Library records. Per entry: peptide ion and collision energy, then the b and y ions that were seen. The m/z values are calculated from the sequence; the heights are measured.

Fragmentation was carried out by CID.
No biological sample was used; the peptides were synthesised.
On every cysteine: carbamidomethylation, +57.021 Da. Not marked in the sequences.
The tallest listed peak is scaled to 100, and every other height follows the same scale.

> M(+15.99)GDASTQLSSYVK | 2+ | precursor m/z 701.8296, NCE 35
205.064|11 = b2
246.181|8 = y2
320.091|41 = b3
348.700|1 = y6++
391.128|43 = b4
409.245|21 = y3
463.253|2 = y8++
478.160|20 = b5
496.277|55 = y4
542.288|2 = y10++
579.208|10 = b6
583.309|84 = y5
599.801|1 = y11++
628.312|3 = y12++
696.393|24 = y6
707.266|1 = b7
820.351|28 = b8
824.451|41 = y7
907.383|20 = b9
925.499|78 = y8
994.415|11 = b10
1012.531|100 = y9
1083.568|69 = y10
1157.478|10 = b11
1198.595|15 = y11
1255.616|6 = y12
1256.546|29 = b12

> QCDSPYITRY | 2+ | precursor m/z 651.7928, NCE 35
182.081|1 = y1
289.096|5 = b2
338.182|18 = y2
358.192|1 = y5++
404.123|4 = b3
439.230|100 = y3
491.155|4 = b4
552.314|63 = y4
561.256|15 = b9++
588.208|4 = b5
715.377|11 = y5
751.272|2 = b6
812.430|98 = y6
864.356|6 = b7
899.462|29 = y7
965.403|2 = b8
1014.489|23 = y8
1121.504|1 = b9
1174.520|1 = y9

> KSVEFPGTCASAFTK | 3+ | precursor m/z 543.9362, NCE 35
158.105|1 = b3++
198.118|1 = y3++
216.134|3 = b2
222.626|1 = b4++
233.637|1 = y4++
248.160|8 = y2
277.153|3 = y5++
296.160|1 = b5++
315.203|4 = b3
344.687|7 = b6++
373.198|5 = b7++
392.687|29 = y7++
395.229|14 = y3
423.721|52 = b8++
443.210|19 = y8++
444.245|22 = b4
466.266|19 = y4
471.721|5 = y9++
503.737|27 = b9++
520.247|47 = y10++
553.298|85 = y5
582.771|22 = b11++
591.314|67 = b5
593.782|18 = y11++
618.290|16 = b12++
624.335|97 = y6
658.303|7 = y12++
688.366|5 = b6
691.824|14 = b13++
707.837|25 = y13++
742.348|100 = b14++
745.388|16 = b7
751.353|7 = y14++
784.366|46 = y7
846.436|19 = b8
885.413|2 = y8
942.435|3 = y9
1006.466|1 = b9
1039.488|1 = y10
1077.503|1 = b10
1186.556|1 = y11

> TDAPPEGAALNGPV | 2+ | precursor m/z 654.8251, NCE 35
215.139|10 = y2
217.082|15 = b2
272.160|16 = y3
288.119|19 = b3
385.172|9 = b4
386.203|24 = y4
482.225|17 = b5
499.287|43 = y5
570.325|96 = y6
611.267|61 = b6
641.362|27 = y7
668.289|8 = b7
698.383|25 = y8
739.326|100 = b8
810.363|60 = b9
827.426|9 = y9
923.447|54 = b10
924.479|42 = y10
1021.531|63 = y11
1037.490|58 = b11
1092.568|3 = y12
1094.511|7 = b12
1191.564|1 = b13